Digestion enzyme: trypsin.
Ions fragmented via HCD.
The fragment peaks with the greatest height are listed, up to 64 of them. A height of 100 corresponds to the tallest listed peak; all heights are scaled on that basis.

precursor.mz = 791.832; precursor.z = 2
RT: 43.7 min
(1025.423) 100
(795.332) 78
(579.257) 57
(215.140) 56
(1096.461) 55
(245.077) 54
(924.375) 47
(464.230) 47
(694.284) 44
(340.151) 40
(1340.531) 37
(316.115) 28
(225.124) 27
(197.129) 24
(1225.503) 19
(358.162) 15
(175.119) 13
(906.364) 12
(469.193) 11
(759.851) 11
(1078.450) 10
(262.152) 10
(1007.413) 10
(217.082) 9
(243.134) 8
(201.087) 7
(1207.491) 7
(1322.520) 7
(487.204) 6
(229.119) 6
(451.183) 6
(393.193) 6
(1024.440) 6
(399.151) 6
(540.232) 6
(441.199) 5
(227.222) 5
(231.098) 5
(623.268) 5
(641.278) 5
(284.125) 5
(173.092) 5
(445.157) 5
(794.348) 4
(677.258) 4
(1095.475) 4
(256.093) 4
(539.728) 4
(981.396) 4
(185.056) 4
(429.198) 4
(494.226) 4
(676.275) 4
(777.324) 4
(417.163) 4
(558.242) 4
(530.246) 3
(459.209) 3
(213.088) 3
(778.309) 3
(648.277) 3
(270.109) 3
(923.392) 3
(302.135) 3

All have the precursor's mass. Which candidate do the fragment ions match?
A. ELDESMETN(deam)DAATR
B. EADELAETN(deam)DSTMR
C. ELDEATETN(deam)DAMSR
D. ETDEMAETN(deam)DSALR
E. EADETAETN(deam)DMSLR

It's C: ELDEATETN(deam)DAMSR. b and y ions with a match: 7 for A, 6 for B, 16 for C, 3 for D and 4 for E.

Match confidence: 0.99
Identified fragments: y9 1025.42; y7 795.33; y5 579.26; a2 215.14; y10 1096.46; int(DE) 245.08; y8 924.38; y4 464.23; y6 694.28; b3-H2O 340.15; y12 1340.53; int(DEA) 316.12; b2-H2O 225.12; y11 1225.50; b3 358.16; y1 175.12; y8-H2O 906.36; b4-H2O 469.19; y10-H2O 1078.45; y2 262.15; y9-H2O 1007.41; int(TN(deam)) 217.08; b2 243.13; int(EA) 201.09; y11-H2O 1207.49; y12-H2O 1322.52; b4 487.20; int(LD) 229.12; y3 393.19; b5-H2O 540.23; int(TE) 231.10; b6-H2O 641.28; int(EAT-H2O) 284.13; int(AT) 173.09; y6-NH3 677.26; y10-H2O^2+ 539.73; int(LDEA) 429.20; y6-H2O 676.28; y7-H2O 777.32; int(DEAT) 417.16; b5 558.24; a5 530.25; a4 459.21; int(TE-H2O) 213.09; y7-NH3 778.31; int(EAT) 302.14